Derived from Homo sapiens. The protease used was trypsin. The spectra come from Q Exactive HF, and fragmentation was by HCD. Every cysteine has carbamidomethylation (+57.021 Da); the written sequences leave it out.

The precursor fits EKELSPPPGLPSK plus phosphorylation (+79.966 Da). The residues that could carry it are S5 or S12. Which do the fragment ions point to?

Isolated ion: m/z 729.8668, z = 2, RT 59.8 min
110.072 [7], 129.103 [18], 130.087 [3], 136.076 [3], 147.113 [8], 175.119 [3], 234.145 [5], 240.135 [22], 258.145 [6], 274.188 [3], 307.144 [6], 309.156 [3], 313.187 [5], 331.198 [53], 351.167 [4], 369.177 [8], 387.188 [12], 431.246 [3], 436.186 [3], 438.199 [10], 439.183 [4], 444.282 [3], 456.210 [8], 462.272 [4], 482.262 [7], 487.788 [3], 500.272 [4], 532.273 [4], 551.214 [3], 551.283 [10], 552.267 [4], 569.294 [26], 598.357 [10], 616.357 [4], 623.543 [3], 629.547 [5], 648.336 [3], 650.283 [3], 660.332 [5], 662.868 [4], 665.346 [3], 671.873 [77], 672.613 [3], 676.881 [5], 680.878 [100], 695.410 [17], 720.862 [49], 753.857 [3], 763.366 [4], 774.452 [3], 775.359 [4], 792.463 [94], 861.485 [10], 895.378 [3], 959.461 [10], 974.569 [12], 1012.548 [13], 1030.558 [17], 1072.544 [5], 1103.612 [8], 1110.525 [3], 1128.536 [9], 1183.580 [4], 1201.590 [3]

EKELS[Phospho]PPPGLPSK, modified at S5. With the modification on S5 there is a fit to y3 at 331.198, y7 at 695.410 and y8 at 792.463; with it on S12 there is not.

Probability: 99%
Labelled peaks: y1 at 147.113, y2 at 234.145, y3 at 331.198, y4 at 444.282, y6 at 598.357, y7 at 695.410, y8 at 792.463, y9 at 959.461, y10 at 1072.544, y11 at 1201.590, y12(2+) at 665.346, b2 at 258.145, b3 at 387.188, b4 at 500.272, b10 at 1128.536, y1-18 at 129.103, y1-17 at 130.087, y3-18 at 313.187, y8-18 at 774.452, y9-98 at 861.485, y9-98(2+) at 431.246, y10-98 at 974.569, y10-98(2+) at 487.788, y11-98 at 1103.612, y11-18 at 1183.580, y12-98(2+) at 616.357, b2-18 at 240.135, b3-18 at 369.177, b4-18 at 482.262, b5-98 at 569.294, b10-98 at 1030.558, b10-18 at 1110.525, precursor-98(2+) at 680.878, precursor-18(2+) at 720.862, internal PPPGL at 462.272